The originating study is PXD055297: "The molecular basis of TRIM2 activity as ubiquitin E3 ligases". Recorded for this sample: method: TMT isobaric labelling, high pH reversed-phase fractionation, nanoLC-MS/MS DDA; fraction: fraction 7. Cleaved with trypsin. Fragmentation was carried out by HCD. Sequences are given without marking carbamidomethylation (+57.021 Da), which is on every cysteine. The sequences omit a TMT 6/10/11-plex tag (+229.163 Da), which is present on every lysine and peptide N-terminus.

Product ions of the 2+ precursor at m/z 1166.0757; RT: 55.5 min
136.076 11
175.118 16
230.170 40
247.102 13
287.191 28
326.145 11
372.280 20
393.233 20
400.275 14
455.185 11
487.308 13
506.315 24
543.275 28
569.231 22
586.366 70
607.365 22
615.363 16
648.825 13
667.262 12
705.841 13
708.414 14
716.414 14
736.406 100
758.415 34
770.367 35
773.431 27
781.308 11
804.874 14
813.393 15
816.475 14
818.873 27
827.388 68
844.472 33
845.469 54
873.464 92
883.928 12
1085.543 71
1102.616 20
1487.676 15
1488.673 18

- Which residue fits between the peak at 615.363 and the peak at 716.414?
  The spacing of 101.051 matches threonine (T), whose residue mass is 101.048.

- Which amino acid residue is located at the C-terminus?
  The residue is arginine (R).

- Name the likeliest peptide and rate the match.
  {"GISQTGAPVCEEDGDAGLGIR": "99%"}

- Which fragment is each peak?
  y(1) at 175.12; y(6) at 586.37; y(8) at 758.42; y(14) at 1487.68; b(1) at 287.19; b(2) at 400.28; b(3) at 487.31; b(4) at 615.36; b(5) at 716.41; b(6) at 773.43; b(7) at 844.47; a(2) at 372.28; a(7) at 816.48; tag ion at 230.17; y(14) 13C at 1488.67

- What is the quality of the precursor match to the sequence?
  The theoretical value, m/z 1166.0760, yields a relative error of -0.3 ppm.

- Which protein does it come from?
  TP53-binding protein 1 (Tp53bp1, P70399, Mus musculus), residues 1363 to 1383; the same sequence is also encoded elsewhere (other genes: 1).